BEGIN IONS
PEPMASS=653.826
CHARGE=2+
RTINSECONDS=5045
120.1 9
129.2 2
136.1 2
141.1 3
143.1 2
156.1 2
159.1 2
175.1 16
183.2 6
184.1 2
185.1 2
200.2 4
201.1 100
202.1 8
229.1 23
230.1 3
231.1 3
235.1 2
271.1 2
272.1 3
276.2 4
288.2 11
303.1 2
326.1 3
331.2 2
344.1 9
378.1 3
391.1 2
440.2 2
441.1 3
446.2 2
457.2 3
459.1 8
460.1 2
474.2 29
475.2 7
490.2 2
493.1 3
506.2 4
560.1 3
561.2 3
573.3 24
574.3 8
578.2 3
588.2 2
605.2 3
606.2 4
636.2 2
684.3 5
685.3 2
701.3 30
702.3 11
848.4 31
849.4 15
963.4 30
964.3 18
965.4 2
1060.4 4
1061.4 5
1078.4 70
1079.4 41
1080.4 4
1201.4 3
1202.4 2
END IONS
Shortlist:
- DLDDFQVWLR [secure]
Chemical formula: C60H87N15O18
Share of listed intensity explained: 85%
Bonds covered: 8 of 9
Precursor neutral mass: 1305.637 Da
Order not fixed by the main ion series: D1-L2
Fragment ions: {"120.1": "imm(F)", "159.1": "imm(W)", "175.1": "y(1)", "201.1": "a(2)", "229.1": "b(2)", "271.1": "y(2)-NH3", "288.2": "y(2)", "326.1": "b(3)-H2O", "344.1": "b(3)", "441.1": "b(4)-H2O", "457.2": "y(3)-NH3", "459.1": "b(4)", "460.1": "b(4) 13C", "474.2": "y(3)", "475.2": "y(3) 13C", "573.3": "y(4)", "574.3": "y(4) 13C", "578.2": "a(5)", "588.2": "b(5)-H2O", "606.2": "b(5)", "684.3": "y(5)-NH3", "685.3": "y(5)-NH3 13C", "701.3": "y(5)", "702.3": "y(5) 13C", "848.4": "y(6)", "849.4": "y(6) 13C", "963.4": "y(7)", "964.3": "y(7) 13C", "1060.4": "y(8)-H2O", "1061.4": "y(8)-NH3", "1078.4": "y(8)", "1079.4": "y(8) 13C"}

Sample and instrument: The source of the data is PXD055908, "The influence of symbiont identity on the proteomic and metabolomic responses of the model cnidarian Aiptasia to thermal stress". The biological material was derived from Exaiptasia diaphana. Recorded for this sample: material: host tissue fraction (symbionts removed). For digestion, trypsin was used. The fragmentation method was HCD, and the measurements were made on Orbitrap Fusion Lumos. Expect fragment mass errors of up to 0.5 m/z.